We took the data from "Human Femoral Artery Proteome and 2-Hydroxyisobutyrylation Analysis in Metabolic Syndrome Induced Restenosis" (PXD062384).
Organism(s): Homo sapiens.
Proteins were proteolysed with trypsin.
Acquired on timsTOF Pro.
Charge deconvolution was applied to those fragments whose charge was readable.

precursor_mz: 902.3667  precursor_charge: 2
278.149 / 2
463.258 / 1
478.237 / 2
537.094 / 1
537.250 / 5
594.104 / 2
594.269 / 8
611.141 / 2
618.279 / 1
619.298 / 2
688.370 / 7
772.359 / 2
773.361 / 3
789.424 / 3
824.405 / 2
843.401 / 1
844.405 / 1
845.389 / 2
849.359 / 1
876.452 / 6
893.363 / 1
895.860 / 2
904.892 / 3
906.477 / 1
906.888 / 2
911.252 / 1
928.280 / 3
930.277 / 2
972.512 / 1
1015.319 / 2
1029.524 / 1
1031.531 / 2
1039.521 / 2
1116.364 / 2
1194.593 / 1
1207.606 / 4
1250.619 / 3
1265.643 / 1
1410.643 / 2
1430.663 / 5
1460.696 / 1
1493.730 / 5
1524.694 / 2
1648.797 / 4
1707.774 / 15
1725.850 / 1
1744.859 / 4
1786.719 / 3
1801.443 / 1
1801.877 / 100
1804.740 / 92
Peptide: C[Cysteinyl]GNC[Carbamidomethyl]GPGYSTPLEAMK
Match confidence: tentative, 40%
Alternatives: none found
Fragment annotation:
| m/z | ion |
|---|---|
| 478.237 | y4 |
| 537.094 | b4-NH3 |
| 611.141 | b5 |
| 688.370 | y6 |
| 789.424 | y7 |
| 876.452 | y8 |
| 893.363 | p-H2O²⁺ |
| 911.252 | b8-NH3 |
| 928.280 | b8 |
| 1015.319 | b9 |
| 1039.521 | y9 |
| 1116.364 | b10 |
| 1250.619 | y12 |
| 1410.643 | y13 |
| 1524.694 | y14 |